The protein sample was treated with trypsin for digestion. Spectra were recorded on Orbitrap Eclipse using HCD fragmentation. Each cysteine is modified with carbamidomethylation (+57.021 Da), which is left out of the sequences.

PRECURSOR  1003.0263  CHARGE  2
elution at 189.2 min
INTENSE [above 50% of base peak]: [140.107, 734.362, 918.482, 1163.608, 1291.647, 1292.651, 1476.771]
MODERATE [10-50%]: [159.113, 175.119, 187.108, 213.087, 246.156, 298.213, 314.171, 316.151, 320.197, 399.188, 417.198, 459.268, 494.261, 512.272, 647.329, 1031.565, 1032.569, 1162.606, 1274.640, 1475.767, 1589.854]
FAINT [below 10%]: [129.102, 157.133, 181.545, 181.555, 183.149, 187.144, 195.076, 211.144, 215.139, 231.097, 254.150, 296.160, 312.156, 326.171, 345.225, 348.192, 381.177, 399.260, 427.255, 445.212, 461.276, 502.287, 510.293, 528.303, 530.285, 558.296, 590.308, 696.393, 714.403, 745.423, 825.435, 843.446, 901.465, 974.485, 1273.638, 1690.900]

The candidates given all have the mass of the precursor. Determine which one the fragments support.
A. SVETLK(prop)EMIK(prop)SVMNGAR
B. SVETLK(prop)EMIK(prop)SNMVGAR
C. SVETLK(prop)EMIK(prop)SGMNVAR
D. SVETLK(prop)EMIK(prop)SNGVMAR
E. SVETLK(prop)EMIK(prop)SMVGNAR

Answer: C
Per candidate, the matched b and y ions number 16 for A, 16 for B, 19 for C, 16 for D and 16 for E.

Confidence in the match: probable, 90%
Peak labels: 734.362: y(7), 918.482: y(8), 1291.647: y(11), 1032.569: y(9) M+1, 1031.565: y(9), 1162.606: y(10), 647.329: y(6), 159.113: a(2), 187.108: b(2), 1475.767: y(12), 399.188: b(4)-H2O, 175.119: y(1), 246.156: y(2), 417.198: b(4), 512.272: b(5)-H2O, 459.268: y(4), 314.171: int K(prop)E, 316.151: b(3), 213.087: int ET-H2O, 298.213: int LK(prop), 445.212: int K(prop)EM, 696.393: b(6)-H2O, 528.303: int ETLK(prop), 399.260: int TLK(prop), 843.446: b(7), 345.225: y(3), 427.255: int LK(prop)E, 590.308: y(5), 825.435: b(7)-H2O, 530.285: b(5), 231.097: int ET, 974.485: b(8), 714.403: b(6), 558.296: int LK(prop)EM, 187.144: int TL-CO, 215.139: int TL, 1273.638: y(11)-H2O, 502.287: a(5), 296.160: int K(prop)E-H2O